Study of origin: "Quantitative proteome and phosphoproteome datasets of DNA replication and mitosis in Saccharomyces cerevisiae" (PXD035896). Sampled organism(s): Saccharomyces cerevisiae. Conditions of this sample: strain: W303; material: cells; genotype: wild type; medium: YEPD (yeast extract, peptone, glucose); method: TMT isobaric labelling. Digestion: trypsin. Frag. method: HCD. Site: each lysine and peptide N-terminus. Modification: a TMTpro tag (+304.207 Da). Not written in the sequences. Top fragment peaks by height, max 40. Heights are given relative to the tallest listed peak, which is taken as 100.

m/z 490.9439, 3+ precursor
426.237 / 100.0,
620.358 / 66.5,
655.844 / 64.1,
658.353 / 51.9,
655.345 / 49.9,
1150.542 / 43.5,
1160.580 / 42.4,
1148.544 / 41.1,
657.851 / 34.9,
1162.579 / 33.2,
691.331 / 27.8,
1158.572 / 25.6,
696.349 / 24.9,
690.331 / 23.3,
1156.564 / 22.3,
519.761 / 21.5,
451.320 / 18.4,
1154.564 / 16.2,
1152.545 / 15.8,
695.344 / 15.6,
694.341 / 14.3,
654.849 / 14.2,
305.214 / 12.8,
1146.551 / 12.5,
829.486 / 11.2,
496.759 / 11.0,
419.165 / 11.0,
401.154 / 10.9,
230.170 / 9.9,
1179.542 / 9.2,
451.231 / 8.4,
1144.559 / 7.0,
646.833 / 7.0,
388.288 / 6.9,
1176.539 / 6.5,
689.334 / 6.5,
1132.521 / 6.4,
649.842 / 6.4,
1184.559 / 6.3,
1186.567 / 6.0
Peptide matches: no confident match